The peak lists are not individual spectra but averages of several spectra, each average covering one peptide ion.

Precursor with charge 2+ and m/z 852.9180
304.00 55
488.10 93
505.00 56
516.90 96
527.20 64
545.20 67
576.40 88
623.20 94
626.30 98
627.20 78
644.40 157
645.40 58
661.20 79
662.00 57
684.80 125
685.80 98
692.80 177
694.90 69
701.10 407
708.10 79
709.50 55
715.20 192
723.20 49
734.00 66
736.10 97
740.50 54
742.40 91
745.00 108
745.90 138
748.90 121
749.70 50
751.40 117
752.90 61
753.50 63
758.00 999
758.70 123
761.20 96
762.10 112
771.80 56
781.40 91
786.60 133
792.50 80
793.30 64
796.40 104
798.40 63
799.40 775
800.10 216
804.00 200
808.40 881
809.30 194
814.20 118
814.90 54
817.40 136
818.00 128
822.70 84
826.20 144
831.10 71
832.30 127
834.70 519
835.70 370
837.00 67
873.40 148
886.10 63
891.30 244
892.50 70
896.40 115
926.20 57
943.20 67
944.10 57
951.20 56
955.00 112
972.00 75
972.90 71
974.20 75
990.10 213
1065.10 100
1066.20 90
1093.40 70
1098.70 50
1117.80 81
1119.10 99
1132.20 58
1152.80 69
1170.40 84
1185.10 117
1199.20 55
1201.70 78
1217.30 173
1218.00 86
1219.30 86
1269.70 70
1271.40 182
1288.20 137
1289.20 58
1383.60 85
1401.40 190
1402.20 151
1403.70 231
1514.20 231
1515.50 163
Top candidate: DANDTGSTEVQVALLTA (prob. 99%)
Mods: none | Matched intensity: 17% | Backbone bonds with an ion: 8 of 16 | Organism: Escherichia coli
Fragment ions:
b9: 891.30
b10: 990.10
y7: 715.20
b14: 1401.40
b13-NH3 or y13-H2O: 1271.40
b12: 1217.30
b13: 1288.20
y8: 814.20
b8: 762.10
b8-NH3: 745.00
b5: 516.90
y5: 488.10
y12-H2O: 1170.40
b7: 661.20
y9: 943.20
a8: 734.00
b13 iso1: 1289.20
y3: 304.00
b12-H2O: 1199.20

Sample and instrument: The sample originates from Escherichia coli. The data were collected using CID fragmentation. Low-resolution MS/MS; allow 0.5 m/z on fragment masses.